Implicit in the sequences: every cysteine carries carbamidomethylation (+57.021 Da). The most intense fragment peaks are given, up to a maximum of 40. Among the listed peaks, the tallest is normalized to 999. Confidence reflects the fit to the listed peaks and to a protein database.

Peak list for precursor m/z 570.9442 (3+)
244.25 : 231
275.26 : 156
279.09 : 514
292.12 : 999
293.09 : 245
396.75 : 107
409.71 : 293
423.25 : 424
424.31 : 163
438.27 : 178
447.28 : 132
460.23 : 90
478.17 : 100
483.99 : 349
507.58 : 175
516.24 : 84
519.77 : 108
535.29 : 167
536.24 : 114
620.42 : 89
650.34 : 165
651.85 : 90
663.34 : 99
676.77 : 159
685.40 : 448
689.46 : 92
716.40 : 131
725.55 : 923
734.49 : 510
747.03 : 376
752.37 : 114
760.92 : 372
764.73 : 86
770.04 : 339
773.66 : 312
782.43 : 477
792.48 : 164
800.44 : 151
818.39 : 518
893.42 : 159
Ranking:
#1 TAAPPPQETPTKSADAE - 0.99
Elemental formula: C72H115N19O29
Calculated monoisotopic mass: 1709.8108 Da
Precursor mass error: -0.0 ppm
Share of listed intensity explained: 40%
Bonds covered: 11 of 16
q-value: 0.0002
Protein: Eukaryotic peptide chain release factor GTP-binding subunit (sup35, O74718)
Organism: Schizosaccharomyces pombe
Precursor neutral mass: 1709.811 Da
Order not fixed by the main ion series: T1-A2, P10-T11, K12-A14
Peak annotations:
ion	m/z
b3	244.25
b8++	396.75
y8++	409.71
b5	438.27
b9++	447.28
y9++	460.23
b6	535.29
y6	620.42
b7	663.34
b14++	689.46
y14++	734.49
b15++	747.03
y15++	770.04
b16++	782.43
b8	792.48
y8-H2O	800.44
y8	818.39
b9	893.42

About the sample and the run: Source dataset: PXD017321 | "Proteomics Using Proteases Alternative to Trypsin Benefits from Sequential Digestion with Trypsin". The sample material stems from Schizosaccharomyces pombe OY26. Sample details: strain: oy26; material: whole cell lysate; extract: in-gel digest with GluC. Protease used: Glu-C. Spectra were recorded on LTQ Orbitrap Elite using CID fragmentation. The fragment scans are low resolution (about ±0.5 m/z).